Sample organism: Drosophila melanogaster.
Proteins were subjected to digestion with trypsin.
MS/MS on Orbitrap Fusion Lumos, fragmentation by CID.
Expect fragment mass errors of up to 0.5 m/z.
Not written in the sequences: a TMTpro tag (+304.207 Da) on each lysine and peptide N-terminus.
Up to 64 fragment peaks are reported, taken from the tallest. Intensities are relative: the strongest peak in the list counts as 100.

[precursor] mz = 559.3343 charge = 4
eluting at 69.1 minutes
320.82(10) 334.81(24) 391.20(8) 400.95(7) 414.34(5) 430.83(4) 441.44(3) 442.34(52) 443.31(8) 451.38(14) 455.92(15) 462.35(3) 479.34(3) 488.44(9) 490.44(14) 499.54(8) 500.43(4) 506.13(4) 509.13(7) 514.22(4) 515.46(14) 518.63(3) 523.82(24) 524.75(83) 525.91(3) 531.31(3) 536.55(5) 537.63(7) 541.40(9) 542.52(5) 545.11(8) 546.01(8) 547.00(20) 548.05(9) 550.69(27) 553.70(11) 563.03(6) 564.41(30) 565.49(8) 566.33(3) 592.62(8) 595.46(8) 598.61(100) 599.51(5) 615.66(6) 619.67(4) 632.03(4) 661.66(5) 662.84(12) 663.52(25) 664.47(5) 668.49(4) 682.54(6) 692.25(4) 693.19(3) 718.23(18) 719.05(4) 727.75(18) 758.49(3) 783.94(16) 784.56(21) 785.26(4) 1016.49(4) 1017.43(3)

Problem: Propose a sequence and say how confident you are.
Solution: HPELESIPNLHVIK - 99%

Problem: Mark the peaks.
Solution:
ion	m/z
b3++	334.81
a1	414.34
b1	442.34
b1 iso1	443.31
y1	451.38
b5++	455.92
b11+++	524.75
b7-H2O++	547.00
y7++	563.03
y2	564.41
y2 iso1	565.49
y13+++	598.61
y8++	619.67
y9++	662.84
y3	663.52
y3 iso1	664.47
b3	668.49
b10++	718.23
y10++	727.75
y11++	783.94

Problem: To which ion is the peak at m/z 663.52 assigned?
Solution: What appears at m/z 663.52 is y3, namely the last 3 residues (VIK), charge 1+.

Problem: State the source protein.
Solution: Small ribosomal subunit protein eS10B (RpS10b, Q9VWG3), residues 32 to 45; it is shared, with other genes numbering 2.

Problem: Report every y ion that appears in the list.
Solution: y1, y2, y3, y7, y8, y9, y10, y11 and y13.